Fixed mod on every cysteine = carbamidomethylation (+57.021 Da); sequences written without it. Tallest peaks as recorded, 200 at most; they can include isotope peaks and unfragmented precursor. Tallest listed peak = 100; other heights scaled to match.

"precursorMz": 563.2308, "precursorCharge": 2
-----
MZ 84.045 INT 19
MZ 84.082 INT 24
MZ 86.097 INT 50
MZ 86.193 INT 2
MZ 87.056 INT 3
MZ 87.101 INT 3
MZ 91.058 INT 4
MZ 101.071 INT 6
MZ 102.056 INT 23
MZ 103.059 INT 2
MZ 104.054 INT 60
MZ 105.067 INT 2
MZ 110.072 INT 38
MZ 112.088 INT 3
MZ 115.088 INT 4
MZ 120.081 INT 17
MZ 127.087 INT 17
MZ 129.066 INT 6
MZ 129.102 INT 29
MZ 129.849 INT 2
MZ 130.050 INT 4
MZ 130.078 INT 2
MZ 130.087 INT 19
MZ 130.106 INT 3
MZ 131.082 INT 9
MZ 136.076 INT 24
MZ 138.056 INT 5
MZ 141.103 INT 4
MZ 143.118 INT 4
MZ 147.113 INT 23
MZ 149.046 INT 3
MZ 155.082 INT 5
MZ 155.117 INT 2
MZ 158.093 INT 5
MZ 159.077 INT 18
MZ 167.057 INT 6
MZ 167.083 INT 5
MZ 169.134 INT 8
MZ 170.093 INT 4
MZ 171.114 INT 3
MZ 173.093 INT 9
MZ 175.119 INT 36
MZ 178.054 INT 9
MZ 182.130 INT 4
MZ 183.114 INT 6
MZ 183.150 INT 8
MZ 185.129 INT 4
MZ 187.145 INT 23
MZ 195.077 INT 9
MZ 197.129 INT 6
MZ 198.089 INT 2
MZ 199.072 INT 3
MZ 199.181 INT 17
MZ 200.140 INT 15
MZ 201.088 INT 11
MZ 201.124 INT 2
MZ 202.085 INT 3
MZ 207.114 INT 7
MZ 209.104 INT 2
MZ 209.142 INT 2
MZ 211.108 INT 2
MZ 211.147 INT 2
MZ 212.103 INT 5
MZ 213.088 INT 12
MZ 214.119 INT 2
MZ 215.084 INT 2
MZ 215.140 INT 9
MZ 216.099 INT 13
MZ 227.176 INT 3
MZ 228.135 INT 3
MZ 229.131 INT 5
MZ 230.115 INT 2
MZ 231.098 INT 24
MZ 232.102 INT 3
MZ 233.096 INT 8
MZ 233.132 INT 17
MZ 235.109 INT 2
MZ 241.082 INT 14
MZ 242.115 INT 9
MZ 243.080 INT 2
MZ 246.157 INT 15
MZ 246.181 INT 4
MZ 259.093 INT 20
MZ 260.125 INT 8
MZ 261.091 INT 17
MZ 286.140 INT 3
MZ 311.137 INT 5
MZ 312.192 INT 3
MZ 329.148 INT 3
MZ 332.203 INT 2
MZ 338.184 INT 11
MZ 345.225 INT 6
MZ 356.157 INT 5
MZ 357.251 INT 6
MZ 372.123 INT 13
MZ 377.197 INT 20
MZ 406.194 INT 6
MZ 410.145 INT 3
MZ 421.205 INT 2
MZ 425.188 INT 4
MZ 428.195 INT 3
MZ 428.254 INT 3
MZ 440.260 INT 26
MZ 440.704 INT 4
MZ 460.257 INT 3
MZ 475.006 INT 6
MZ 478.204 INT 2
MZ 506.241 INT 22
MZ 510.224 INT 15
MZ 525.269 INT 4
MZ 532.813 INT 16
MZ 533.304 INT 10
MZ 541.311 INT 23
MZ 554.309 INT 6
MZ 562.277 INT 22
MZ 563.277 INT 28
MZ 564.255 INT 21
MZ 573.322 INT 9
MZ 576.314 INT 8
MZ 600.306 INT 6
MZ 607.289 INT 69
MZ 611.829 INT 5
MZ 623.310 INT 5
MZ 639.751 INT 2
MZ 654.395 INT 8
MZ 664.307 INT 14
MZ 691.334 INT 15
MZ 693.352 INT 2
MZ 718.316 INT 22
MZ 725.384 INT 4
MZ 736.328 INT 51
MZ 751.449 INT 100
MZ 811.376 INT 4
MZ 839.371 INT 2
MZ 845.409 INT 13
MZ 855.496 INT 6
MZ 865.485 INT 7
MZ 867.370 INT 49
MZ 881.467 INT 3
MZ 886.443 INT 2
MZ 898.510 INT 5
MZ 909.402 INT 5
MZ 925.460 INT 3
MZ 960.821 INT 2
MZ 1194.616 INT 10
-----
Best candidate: EEMETEMAR
Est. probability: 0.99
Other contenders: none
Explained intensity: 30% | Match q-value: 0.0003 | Protein match: Cysteine desulfurase IscS (iscS, A0AA42QW76) | Residues: 261-269 | Organism: Enterobacter cloacae | Residues the ladder does not order: none
Interpreted peaks: 607.289: y5 | 104.054: immonium M | 736.328: y6 | 867.370: y7 | 175.119: y1 | 231.098: a2 | 102.056: a1 | 506.241: y4 | 718.316: y6-18 | 377.197: y3 | 259.093: b2 | 84.045: immonium E-18 | 246.157: y2 | 241.082: b2-18 | 372.123: b3-18 | 229.131: y2-17 | 158.093: y1-17 | 425.188: y7-18^2+ | 232.102: a2 iso1 | 112.088: immonium R-17 | 103.059: a1 iso1

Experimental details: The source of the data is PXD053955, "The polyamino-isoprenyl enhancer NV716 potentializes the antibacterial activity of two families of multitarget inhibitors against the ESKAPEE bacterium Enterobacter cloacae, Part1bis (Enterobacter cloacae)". The sample comes from Enterobacter cloacae. Experimental condition: strain: ATCC 23355; material: cell lysate; extract: streptavidin enrichment of click-labelled proteins. The proteins were cleaved with trypsin. Tandem mass spectra were obtained on Q Exactive Plus. Note that fragments of known charge are reported as if singly charged.